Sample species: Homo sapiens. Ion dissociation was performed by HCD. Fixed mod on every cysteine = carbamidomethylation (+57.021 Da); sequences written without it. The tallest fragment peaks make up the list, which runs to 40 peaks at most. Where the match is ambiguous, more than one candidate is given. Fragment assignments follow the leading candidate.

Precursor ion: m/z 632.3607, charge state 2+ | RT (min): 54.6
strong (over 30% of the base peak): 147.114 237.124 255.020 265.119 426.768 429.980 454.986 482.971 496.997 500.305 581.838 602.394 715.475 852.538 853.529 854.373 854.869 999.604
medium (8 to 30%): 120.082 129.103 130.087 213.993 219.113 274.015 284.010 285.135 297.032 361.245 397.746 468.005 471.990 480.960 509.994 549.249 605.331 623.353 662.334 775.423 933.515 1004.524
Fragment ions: y1+ 147.114, y3+ 361.245, y5+ 602.394, y6+ 715.475, y7+ 852.538, y7++ 426.768, y8+ 999.604, y8++ 500.305, y9++ 581.838, b2+ 265.119, b4+ 549.249, b5+ 662.334, b6+ 775.423, b8+ 1004.524, y1-H2O+ 129.103, y1-NH3+ 130.087, a2+ 237.124, precursor-H2O++ 623.353, int. FH 285.135, imm(F) 120.082
Shortlist:
* TYFHLLQTLK	99%
Chemical formula: C61H94N14O15
Error: +3.6 ppm
Bond coverage: 9 of 9
Protein's organism: Homo sapiens
Residues whose order the peaks leave open: none